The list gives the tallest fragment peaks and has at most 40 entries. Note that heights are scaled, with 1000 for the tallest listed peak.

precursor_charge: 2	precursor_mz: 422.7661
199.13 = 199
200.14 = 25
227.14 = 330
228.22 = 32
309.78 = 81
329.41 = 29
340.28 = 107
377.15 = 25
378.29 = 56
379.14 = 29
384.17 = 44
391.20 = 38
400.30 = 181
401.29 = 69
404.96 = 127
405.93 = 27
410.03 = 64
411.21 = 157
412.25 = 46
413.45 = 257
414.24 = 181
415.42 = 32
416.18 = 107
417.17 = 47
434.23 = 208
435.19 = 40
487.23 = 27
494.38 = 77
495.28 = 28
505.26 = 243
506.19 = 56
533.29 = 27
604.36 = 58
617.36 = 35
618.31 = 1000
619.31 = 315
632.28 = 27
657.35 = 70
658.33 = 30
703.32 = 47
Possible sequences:
* IIIAGTTR [high]
Modified residues: none | Formula: C37H69N11O11 | Calculated monoisotopic mass: 843.5178 Da | Matched intensity: 64% | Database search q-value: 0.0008 | Observed mass: 843.518 Da | Order not fixed by the main ion series: T6-R8
Identified fragments: 618.31 is y6, 227.14 is b2, 619.31 is y6 isotope, 505.26 is y5, 434.23 is y4, 199.13 is a2, 411.21 is b4, 416.18 is y4-H2O, 340.28 is b3, 309.78 is y6^2+, 506.19 is y5 isotope, 412.25 is b4 isotope, 435.19 is y4 isotope, 487.23 is y5-H2O, 377.15 is y3

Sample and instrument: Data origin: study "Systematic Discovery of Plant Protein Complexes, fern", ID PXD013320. Sample origin: Ceratopteris richardii. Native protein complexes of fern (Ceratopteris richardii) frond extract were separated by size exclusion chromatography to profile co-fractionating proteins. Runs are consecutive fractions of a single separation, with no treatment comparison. Sample details: run type: fraction series; material: frond extract; extract: native extract, size exclusion chromatography. Digestion enzyme: trypsin. The mass spectrometer was Orbitrap Fusion. Fragment masses are of low resolution, good to about 0.5 m/z.